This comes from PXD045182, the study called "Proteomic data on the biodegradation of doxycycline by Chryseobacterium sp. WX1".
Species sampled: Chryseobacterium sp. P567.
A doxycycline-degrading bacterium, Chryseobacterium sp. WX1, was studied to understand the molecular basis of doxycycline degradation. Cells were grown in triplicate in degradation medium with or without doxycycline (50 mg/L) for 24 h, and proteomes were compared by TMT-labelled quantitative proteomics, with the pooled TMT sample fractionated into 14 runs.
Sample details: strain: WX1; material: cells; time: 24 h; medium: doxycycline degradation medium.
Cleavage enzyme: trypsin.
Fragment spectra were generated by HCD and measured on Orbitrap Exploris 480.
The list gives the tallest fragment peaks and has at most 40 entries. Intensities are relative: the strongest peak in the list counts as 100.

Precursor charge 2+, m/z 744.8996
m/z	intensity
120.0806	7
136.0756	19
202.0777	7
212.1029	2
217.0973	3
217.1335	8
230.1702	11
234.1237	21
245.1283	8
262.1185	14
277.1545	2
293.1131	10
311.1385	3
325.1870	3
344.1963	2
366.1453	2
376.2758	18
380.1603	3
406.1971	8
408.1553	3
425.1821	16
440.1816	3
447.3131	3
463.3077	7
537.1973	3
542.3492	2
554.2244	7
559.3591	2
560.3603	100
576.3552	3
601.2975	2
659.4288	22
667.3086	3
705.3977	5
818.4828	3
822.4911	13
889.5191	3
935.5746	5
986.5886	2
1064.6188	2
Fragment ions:
m/z 560.3603: y3+
m/z 659.4288: y4+
m/z 234.1237: a2+
m/z 136.0756: immonium Y
m/z 376.2758: y1+
m/z 425.1821: b3+
m/z 262.1185: b2+
m/z 822.4911: y5+
m/z 230.1702: intact tag
m/z 293.1131: internal-YE
m/z 406.1971: internal-YEL
m/z 554.2244: b4+
m/z 120.0806: immonium F
m/z 463.3077: y2+
m/z 935.5746: y6+
m/z 440.1816: internal-FYE
m/z 311.1385: internal-FY
m/z 408.1553: b3-NH3+
m/z 667.3086: b5+
m/z 537.1973: b4-NH3+
m/z 1064.6188: y7+
m/z 542.3492: y3-H2O+
m/z 277.1545: internal-LY
First choice: NFYELYVPSK[TMT6plex] 99%
Theoretical neutral mass: 1487.7863 Da; Measured neutral mass: 1487.785 Da; Residues the ladder does not order: N1-F2